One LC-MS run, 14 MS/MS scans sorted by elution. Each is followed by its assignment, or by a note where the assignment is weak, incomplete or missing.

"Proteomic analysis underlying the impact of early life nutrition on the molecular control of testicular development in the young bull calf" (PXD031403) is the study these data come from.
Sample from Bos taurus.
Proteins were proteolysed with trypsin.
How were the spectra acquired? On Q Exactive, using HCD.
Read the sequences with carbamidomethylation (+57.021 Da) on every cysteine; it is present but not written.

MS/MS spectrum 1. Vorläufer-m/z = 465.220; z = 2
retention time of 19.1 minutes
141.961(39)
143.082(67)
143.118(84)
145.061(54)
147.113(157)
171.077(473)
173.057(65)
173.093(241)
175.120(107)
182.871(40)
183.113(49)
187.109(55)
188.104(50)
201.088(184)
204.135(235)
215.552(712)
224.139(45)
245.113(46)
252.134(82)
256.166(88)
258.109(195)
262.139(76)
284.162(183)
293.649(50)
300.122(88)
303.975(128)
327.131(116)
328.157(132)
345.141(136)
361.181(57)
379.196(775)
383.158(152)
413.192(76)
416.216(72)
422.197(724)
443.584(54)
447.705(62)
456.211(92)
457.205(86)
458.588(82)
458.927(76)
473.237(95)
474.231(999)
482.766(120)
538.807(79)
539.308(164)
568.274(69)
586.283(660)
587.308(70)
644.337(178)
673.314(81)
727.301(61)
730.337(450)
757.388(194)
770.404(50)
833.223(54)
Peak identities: y1 +R = 175.120, y6 = 644.337, b1 +[Acetyl]-Q = 171.077, b3 +DP = 383.158, a1 = 143.082, a2 = 258.109, parent-H2O++ = 456.211
Proposed sequence: [Acetyl]-QDPDTGVR - 0.90

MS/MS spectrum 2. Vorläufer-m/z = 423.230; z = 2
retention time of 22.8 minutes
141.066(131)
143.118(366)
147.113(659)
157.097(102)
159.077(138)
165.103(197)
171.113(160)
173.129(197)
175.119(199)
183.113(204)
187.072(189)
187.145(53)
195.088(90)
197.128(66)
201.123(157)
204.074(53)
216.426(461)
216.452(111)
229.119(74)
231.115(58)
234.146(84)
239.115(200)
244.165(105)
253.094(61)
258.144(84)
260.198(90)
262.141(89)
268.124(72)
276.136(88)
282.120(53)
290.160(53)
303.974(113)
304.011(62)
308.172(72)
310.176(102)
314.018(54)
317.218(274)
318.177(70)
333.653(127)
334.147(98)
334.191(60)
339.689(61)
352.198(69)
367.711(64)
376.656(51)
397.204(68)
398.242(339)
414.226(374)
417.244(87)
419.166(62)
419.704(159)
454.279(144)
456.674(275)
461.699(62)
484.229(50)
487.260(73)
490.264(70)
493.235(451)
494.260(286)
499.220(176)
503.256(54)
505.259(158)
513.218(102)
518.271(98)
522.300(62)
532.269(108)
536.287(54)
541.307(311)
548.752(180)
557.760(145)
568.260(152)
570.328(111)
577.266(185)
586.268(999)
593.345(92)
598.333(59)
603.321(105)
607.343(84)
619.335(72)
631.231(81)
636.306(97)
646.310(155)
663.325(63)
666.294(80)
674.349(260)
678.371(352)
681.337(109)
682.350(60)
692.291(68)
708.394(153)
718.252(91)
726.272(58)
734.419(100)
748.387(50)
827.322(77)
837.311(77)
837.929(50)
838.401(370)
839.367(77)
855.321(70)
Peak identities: y1 +K = 147.113, y2 +Y = 310.176, y3 +S = 397.204, y4 +P = 494.260, y5 +L = 607.343, y6 +T = 708.394, b2 +HT = 239.115, b3 +L = 352.198, b5 +PS = 536.287, b3-H2O = 334.191, b5-H2O = 518.271, b6-H2O = 681.337, parent-H2O++ = 414.226
Proposed sequence: HTLPSYK - 0.99

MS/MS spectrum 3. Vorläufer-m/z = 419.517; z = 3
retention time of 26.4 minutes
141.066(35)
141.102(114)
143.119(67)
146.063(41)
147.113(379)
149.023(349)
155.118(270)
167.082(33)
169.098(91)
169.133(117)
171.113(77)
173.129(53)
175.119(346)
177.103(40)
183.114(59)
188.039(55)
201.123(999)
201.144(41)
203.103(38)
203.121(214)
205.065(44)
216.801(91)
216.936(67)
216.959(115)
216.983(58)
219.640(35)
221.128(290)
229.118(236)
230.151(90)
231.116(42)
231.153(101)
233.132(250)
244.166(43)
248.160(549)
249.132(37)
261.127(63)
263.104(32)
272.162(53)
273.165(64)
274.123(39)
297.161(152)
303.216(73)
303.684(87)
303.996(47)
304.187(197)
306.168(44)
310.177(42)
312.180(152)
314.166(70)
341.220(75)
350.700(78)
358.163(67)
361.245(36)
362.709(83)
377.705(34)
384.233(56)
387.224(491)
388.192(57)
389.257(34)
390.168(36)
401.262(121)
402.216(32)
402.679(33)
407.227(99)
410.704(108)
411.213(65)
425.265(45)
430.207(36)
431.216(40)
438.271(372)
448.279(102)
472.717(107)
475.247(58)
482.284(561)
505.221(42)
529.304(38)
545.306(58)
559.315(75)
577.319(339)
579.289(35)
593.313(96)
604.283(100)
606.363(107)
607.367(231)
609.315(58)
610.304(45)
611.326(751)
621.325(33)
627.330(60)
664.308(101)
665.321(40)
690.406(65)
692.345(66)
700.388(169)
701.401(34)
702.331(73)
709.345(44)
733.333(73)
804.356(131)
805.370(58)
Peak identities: y1 +R = 175.119, y2 +H = 312.180, y3 +Y = 475.247, y4 +E = 604.283, y5 +E = 733.333, y6 +A = 804.356, y6++ = 402.679, y5-H2O++ = 358.163, b2-H2O = 231.116, a2 = 221.128
Proposed sequence: TFGM[Oxidation]AEEYHR - 0.90
Probable co-eluting peptide: VMPAPPPK (2+), giving y1 = 147.113, y2 = 244.166, y3 = 341.220, y4 = 438.271, b6 = 593.313, y6 = 606.363

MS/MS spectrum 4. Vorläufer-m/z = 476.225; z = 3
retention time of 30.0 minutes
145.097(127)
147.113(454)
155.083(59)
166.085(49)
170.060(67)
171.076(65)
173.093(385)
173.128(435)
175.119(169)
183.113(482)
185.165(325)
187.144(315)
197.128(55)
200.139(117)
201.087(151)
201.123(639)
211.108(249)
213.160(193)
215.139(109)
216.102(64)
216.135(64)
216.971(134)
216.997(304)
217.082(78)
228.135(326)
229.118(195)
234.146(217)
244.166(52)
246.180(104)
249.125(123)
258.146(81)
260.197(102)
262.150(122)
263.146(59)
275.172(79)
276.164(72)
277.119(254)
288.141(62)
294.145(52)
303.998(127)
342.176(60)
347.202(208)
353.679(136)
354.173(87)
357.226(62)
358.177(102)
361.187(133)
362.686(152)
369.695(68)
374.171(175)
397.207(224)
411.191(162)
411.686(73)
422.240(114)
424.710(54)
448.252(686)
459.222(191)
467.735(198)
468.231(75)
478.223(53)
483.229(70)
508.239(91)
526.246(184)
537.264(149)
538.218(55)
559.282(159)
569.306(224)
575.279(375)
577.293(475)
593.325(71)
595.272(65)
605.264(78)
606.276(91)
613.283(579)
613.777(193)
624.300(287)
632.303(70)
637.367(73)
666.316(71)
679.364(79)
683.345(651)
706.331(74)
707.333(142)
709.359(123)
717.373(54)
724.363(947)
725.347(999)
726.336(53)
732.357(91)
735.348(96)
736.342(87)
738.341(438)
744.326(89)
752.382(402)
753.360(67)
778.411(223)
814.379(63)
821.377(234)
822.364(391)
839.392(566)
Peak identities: y1 +K = 147.113, y2 +S = 234.146, y3 +Y = 397.207, y4 +E = 526.246, y5 +S = 613.283, y6 +M = 744.326, y10++ = 613.777, b2 +SI = 201.123, b3 +R = 357.226, b5 +PD = 569.306, b6 +N = 683.345, b6++ = 342.176, b7 +M = 814.379, y2-H2O = 216.135, y4-H2O = 508.239, y5-H2O = 595.272, y10-NH3++ = 605.264, b2-H2O = 183.113, b6-NH3 = 666.316, a2 = 173.128, int RPDN = 483.229
Proposed sequence: SIRPDNMSEYSK - 0.99
Probable co-eluting peptide: LNTSDFQK (2+), giving b2 = 228.135, y2 = 275.172, y3 = 422.240, y4 = 537.264, y5 = 624.300, y6 = 725.347, y7 = 839.392

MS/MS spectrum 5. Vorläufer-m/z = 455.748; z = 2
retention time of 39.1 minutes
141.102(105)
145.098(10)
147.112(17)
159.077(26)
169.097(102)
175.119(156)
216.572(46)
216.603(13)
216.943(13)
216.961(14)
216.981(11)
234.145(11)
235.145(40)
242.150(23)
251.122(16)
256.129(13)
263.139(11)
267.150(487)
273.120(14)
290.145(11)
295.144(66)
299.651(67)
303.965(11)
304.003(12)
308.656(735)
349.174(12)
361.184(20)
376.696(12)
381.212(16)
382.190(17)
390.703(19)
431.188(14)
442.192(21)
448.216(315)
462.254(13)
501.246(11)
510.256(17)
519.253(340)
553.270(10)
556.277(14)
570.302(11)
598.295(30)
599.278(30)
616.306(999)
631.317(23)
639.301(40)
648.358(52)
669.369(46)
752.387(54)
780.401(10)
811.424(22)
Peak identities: y1 +K = 147.112, y3 +SD = 349.174, y4 +L = 462.254, y6 +SV = 648.358, y7 +Y = 811.424, b2 +VY = 263.139, a2 = 235.145
Proposed sequence: VYSVLSDK - 0.90
Probable co-eluting peptide: FFPASADR (2+), giving y1 = 175.119, y2 = 290.145, b2 = 295.144, y3 = 361.184, y4 = 448.216, y5 = 519.253, y6 = 616.306

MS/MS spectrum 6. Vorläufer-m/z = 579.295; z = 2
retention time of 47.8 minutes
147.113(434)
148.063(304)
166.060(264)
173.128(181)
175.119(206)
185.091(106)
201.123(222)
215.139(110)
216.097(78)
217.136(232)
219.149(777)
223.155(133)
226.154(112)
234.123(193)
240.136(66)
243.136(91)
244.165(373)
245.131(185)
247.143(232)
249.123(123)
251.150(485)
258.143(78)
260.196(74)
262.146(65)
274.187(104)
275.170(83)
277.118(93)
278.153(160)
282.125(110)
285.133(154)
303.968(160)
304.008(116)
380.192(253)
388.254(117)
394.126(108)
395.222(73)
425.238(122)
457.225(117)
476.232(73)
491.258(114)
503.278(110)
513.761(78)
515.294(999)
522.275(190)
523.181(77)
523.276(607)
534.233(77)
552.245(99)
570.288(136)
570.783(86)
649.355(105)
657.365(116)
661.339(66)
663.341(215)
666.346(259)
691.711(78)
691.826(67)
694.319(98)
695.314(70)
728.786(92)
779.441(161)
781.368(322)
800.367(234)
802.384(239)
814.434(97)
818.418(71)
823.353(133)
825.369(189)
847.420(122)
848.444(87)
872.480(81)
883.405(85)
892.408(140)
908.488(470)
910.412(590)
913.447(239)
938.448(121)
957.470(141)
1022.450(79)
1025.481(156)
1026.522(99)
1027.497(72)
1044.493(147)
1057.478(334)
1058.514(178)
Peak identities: y1 +K = 147.113, y3 +FT = 395.222, y5 +YV = 657.365, y8 +GNE = 957.470, y9 +S = 1044.493, b2 +LS = 201.123, b3 +G = 258.143, b8 = 910.412, y7-NH3 = 883.405, b3-H2O = 240.136, b8-H2O = 892.408, a2 = 173.128, parent-H2O++ = 570.288, parent-NH3++ = 570.783
Proposed sequence: LSGNEYVFTK - 0.99

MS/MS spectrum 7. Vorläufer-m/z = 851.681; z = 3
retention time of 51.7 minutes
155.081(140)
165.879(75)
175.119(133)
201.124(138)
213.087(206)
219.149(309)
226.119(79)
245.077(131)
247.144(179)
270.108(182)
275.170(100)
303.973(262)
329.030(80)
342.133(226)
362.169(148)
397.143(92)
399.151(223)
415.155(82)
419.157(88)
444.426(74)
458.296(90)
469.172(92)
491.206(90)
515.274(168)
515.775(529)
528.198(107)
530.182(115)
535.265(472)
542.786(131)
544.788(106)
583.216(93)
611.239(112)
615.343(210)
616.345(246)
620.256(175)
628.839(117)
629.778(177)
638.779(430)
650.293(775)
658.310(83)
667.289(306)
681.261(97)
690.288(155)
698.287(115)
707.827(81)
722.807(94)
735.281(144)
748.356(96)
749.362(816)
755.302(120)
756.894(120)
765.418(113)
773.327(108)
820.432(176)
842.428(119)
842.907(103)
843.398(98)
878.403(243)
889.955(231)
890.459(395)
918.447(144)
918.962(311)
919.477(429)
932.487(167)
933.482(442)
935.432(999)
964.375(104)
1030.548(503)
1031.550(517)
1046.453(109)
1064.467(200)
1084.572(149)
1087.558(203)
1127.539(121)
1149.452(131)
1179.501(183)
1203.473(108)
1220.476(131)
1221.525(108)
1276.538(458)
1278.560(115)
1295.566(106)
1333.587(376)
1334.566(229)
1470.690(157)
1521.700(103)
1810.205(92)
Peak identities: y1 +R = 175.119, y4 +SCL = 535.265, y5 +D = 650.293, y6 +V = 749.362, y7 +E = 878.403, y8 +G = 935.432, y9 +E = 1064.467, y10 +D = 1179.501, y11 +P = 1276.538, y11++ = 638.779, y12 +G = 1333.587, y12++ = 667.289, y23++ = 1203.473, b2 +FV = 247.144, b3 +D = 362.169, b4 +E = 491.206, b5 +E = 620.256, b6 +D = 735.281, b11 = 1149.452, b12 +A = 1220.476, y9-H2O = 1046.453, y11-H2O++ = 629.778, a2 = 219.149, int GP = 155.081, int PD = 213.087, int AGP = 226.119, int DE = 245.077, int GPD = 270.108, int GPDE = 399.151
Proposed sequence: FVDEEDGGDGQAGPDEGEVDSCLR - 0.99

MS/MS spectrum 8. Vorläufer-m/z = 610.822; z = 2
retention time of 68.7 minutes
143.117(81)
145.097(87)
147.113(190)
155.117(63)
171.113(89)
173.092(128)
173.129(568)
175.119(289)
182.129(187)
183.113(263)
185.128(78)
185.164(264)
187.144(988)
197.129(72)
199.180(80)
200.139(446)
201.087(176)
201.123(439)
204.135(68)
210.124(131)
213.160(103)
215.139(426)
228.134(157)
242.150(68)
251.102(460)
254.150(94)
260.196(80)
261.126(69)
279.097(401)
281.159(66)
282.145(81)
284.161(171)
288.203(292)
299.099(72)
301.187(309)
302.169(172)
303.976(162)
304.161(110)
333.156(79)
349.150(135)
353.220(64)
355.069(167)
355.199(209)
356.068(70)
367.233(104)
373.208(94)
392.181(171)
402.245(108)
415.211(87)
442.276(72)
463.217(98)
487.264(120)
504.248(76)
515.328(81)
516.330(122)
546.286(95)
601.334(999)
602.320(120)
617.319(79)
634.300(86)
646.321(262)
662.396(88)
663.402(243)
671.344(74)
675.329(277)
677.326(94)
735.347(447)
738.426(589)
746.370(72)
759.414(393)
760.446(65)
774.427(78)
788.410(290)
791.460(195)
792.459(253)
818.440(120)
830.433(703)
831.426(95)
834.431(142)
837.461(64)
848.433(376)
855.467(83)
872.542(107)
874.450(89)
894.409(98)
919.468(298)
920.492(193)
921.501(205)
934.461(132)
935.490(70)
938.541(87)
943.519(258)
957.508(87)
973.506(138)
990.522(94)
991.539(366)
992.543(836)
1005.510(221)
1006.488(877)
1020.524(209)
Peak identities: y1 +K = 147.113, y2 +G = 204.135, y3 +P = 301.187, y4 +W = 487.264, y5 +M[Oxidation] = 634.300, y6 +T = 735.347, y7 +I = 848.433, y8 +A = 919.468, y9 +T = 1020.524, b2 +SL = 201.123, b3 +T = 302.169, b4 +A = 373.208, y7-H2O = 830.433, y8-CH4SO = 855.467, b2-H2O = 183.113, b3-H2O = 284.161, b4-H2O = 355.199, a2 = 173.129
Proposed sequence: SLTAITM[Oxidation]WPGK - 0.99

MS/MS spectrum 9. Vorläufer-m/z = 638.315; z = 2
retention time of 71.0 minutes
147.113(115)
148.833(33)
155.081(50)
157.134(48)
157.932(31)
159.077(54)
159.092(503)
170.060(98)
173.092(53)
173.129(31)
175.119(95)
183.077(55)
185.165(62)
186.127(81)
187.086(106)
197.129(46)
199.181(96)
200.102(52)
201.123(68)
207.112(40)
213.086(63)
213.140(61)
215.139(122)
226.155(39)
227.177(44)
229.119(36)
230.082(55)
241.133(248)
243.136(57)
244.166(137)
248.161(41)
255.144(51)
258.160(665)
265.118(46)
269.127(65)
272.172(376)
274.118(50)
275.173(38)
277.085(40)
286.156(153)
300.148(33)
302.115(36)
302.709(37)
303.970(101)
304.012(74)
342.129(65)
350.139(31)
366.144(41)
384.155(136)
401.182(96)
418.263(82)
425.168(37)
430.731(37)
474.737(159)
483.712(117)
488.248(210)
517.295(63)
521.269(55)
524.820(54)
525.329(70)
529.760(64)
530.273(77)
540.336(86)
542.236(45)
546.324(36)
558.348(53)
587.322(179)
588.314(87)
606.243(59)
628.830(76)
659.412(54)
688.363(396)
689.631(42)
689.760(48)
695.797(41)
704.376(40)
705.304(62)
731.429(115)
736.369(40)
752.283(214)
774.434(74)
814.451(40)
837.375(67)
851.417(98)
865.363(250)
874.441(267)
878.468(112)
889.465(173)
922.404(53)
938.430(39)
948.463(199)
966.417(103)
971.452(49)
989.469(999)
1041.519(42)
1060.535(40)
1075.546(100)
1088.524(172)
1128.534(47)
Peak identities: y1 +K = 147.113, y2 +T = 248.161, y4 +GL = 418.263, y5 +Q = 546.324, y6 +L = 659.412, y7 +D = 774.434, y8 +D = 889.465, y9 +W = 1075.546, y9-NH3++ = 529.760, b2-H2O = 183.077, a2 = 173.092, imm W = 159.092
Proposed sequence: EAWDDLQGLTK - 0.90
Probable co-eluting peptide: WVDWTVSEPR (2+), giving y1 = 175.119, y2 = 272.172, b2 = 286.156, b3 = 401.182, y4 = 488.248, y6 = 688.363, y7 = 874.441, y8 = 989.469

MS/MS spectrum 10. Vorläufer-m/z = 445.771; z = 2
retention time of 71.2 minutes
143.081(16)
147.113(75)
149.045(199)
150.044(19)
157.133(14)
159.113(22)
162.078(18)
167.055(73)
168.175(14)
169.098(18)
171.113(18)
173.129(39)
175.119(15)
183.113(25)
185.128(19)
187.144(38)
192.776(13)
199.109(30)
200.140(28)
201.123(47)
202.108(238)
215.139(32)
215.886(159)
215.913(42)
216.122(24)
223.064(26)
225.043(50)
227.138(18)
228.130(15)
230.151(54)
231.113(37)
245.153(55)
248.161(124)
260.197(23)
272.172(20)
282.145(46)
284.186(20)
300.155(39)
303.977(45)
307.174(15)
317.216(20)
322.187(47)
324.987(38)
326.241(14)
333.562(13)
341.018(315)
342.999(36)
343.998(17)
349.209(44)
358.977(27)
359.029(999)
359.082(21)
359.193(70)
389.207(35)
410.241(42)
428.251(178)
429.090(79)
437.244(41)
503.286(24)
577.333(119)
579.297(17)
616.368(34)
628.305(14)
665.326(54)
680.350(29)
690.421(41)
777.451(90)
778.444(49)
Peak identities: y1 +K = 147.113, y2 +L = 260.197, y3 +G = 317.216, y5 +PY = 577.333, y6 +L = 690.421, y7 +S = 777.451, b2 +LS = 201.123, b2-H2O = 183.113, a2 = 173.129
Proposed sequence: LSLPYGLK - 0.90

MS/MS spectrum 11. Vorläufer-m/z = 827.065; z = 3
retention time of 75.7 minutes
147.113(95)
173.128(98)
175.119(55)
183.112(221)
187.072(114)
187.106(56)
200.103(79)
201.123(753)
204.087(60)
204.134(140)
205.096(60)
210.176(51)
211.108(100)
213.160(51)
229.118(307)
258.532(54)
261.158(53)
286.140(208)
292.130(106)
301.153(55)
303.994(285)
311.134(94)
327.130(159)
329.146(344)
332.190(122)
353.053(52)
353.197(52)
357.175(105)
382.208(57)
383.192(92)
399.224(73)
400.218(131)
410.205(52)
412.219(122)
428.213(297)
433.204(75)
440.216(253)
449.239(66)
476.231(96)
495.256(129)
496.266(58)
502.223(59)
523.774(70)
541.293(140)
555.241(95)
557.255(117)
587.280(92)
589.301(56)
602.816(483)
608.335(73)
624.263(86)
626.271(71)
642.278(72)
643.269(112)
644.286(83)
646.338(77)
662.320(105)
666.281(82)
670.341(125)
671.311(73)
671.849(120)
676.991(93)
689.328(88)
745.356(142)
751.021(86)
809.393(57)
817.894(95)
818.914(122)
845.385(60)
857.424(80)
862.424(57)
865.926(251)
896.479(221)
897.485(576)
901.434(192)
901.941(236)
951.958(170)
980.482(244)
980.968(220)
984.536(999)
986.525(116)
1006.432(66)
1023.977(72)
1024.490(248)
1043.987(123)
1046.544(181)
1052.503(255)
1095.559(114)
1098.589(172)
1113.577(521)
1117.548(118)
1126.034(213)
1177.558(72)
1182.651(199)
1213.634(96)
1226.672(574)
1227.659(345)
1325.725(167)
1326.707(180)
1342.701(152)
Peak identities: y1 +K = 147.113, y2 +G = 204.134, y3 +Q = 332.190, y4 +Y = 495.256, y5 +L = 608.335, y8 +HQI = 986.525, y10 +PV = 1182.651, y11 +C = 1342.701, y11++ = 671.849, b2 +EV = 229.118, b4 +FG = 433.204, y2-NH3 = 187.106, b2-H2O = 211.108, b5-H2O = 502.223, a2 = 201.123
Proposed sequence: EVFGSGTACQVCPVHQILYQGK at M+1 - 0.90

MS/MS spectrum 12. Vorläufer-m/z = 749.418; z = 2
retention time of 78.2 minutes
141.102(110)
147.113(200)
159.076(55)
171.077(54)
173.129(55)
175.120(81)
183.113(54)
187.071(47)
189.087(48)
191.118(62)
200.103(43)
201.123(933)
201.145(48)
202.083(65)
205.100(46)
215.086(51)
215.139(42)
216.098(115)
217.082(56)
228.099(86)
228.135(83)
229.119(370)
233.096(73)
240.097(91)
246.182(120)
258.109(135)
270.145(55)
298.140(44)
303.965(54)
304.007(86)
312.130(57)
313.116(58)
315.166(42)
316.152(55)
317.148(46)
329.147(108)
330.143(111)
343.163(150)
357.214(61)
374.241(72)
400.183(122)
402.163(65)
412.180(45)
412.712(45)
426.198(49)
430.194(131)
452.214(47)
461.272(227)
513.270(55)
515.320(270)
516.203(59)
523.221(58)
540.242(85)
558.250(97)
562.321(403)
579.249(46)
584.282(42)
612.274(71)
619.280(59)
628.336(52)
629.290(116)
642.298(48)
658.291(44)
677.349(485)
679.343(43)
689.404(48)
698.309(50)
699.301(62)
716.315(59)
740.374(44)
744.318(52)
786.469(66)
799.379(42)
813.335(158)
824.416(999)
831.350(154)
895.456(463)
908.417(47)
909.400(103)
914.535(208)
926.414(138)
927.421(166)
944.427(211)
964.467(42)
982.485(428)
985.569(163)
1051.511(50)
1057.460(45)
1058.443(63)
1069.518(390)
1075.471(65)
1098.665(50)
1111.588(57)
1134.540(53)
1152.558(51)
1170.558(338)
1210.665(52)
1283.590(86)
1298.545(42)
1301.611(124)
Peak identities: y1 +K = 147.113, y5 = 515.320, y8 +SAL = 786.469, y10 +GA = 914.535, y11 +A = 985.569, y12 +L = 1098.665, b2 +DA = 187.071, b3 +A = 258.109, b4 +A = 329.147, b5 +A = 400.183, b6 +L = 513.270, b3-H2O = 240.097, a2 = 159.076
Proposed sequence: DAAAALAGASALPGLTK - 0.90
Probable co-eluting peptide: DLNSQADSLMTSSAFDTSQVK (3+), giving b2 = 229.119, y2 = 246.182, b3 = 343.163, y3 = 374.241, b4 = 430.194, y4 = 461.272, b5 = 558.250, y5 = 562.321, b6 = 629.290, y6 = 677.349, b7 = 744.318, y7 = 824.416, b8 = 831.350, y8 = 895.456, y9 = 982.485, y10 = 1069.518, b10 = 1075.471, y12 = 1301.611

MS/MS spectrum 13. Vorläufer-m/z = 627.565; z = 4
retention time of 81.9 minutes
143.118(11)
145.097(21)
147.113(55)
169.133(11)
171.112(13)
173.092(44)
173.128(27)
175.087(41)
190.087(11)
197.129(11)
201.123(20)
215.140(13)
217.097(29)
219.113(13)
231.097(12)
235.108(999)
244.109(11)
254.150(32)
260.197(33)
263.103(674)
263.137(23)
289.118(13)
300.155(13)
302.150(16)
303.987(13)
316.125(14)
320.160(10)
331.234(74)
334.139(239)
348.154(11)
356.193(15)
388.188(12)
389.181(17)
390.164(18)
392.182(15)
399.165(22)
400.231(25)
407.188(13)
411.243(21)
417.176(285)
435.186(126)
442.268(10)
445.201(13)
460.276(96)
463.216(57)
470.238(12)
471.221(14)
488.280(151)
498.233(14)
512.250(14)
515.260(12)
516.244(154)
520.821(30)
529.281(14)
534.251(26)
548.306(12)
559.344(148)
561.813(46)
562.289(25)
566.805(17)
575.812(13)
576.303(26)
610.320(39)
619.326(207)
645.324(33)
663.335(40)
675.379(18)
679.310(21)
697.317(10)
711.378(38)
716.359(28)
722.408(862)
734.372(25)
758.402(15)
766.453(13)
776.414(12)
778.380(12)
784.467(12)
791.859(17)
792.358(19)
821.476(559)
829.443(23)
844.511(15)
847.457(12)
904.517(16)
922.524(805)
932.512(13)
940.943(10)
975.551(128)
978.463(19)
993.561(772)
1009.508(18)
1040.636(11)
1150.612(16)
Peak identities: y4 = 512.250, y13++ = 791.859, y16++ +ALN = 940.943, b2 +VA = 171.112, b21+++ = 778.380, b3-H2O = 254.150, a2 = 143.118, y13++ isotope = 792.358
Proposed sequence: VATELLALNPHWDGDTVYHEAR - 0.60; alternatively none of these - 0.40
Probable co-eluting peptide: DFATVYVEAIK (2+), giving y1 = 147.113, y2 = 260.197, b2 = 263.103, y3 = 331.234, b3 = 334.139, b4 = 435.186, y4 = 460.276, y5 = 559.344, b6 = 697.317, y6 = 722.408, y7 = 821.476, y8 = 922.524, y9 = 993.561

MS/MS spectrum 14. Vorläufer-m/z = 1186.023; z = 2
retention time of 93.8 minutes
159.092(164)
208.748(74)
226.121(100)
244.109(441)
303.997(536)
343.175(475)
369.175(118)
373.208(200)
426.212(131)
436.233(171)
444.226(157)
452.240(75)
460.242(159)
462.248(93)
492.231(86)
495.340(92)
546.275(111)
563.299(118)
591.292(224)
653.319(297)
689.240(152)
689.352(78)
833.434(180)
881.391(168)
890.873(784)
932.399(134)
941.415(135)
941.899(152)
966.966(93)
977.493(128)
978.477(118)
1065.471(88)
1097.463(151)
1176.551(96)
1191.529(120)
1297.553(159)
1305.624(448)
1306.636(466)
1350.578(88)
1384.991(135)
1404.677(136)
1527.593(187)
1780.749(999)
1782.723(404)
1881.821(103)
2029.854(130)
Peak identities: y3 +NFR = 436.233, y7 = 881.391, y9 +SE = 1097.463, y11 +AE = 1297.553, y13 +DD = 1527.593, y16 +PGV = 1780.749, y16++ = 890.873, y17 +T = 1881.821, y17++ = 941.415, b2 +GW = 244.109, b3 +V = 343.175, b5 +FT = 591.292, y17-H2O++ = 932.399, a5 = 563.299, int PGVD = 369.175, imm W = 159.092
Proposed sequence: GWVFTPGVDDAESECGLDNFR - 0.90